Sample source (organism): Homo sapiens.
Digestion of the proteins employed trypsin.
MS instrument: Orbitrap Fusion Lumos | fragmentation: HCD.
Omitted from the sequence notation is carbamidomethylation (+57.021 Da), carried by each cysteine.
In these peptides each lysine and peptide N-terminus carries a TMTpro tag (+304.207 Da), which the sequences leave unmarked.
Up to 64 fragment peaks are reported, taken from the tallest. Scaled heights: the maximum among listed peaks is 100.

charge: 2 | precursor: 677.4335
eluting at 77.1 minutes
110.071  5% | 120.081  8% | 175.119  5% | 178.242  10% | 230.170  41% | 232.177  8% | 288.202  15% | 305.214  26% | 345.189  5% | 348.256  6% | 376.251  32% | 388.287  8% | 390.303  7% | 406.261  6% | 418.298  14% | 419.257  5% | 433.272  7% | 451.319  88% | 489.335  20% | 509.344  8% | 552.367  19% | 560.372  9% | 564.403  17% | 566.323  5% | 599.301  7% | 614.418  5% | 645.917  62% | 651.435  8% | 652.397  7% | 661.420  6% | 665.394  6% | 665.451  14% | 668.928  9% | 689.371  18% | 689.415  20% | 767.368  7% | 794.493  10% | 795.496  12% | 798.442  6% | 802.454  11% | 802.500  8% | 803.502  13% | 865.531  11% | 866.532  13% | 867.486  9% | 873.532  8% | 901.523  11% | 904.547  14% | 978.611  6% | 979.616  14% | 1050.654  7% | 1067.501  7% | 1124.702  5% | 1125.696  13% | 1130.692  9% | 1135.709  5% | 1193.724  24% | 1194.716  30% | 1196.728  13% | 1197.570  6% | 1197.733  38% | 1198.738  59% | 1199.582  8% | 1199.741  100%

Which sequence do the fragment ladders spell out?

The precursor at m/z 677.4335 with charge 2+ has a neutral mass of 1352.852 Da.

Series: y; read from: C-terminus; start: water plus a proton (19.018):
y1 451.319: +432.301 = K(+304.21)
y2 552.367: +101.048 = T
y3 665.451: +113.084 = L/I
y4 794.493: +129.042 = E
y5 865.531: +71.038 = A
y6 978.611: +113.080 = L/I
What remains between the final y ion and the whole peptide (MH+)? 375.25 = A with the terminal +304.21

The b series is read from the N-terminus and starts from a proton (1.007):
b1 376.251: +375.244 = A with the terminal +304.21
b2 489.335: +113.084 = L/I
b3 560.372: +71.037 = A
b4 689.415: +129.043 = E
b5 802.500: +113.085 = L/I
Remainder from the last b ion to MH+ minus water: 533.35 = a gap, perhaps K(+304.21) + T

ALAELTK is the matched peptide, and its calculated mass is 1352.852 Da. The mass differences alone cannot distinguish L from I.

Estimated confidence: 0.99
Peak assignments: {"tag ion": 305.21, "a1": 348.26, "b1": 376.25, "y5++": 433.27, "y1": 451.32, "b2": 489.34, "y2": 552.37, "b3": 560.37, "a4": 661.42, "y3": 665.45, "b4": 689.42, "y4": 794.49, "b5": 802.50, "y5": 865.53, "y6": 978.61}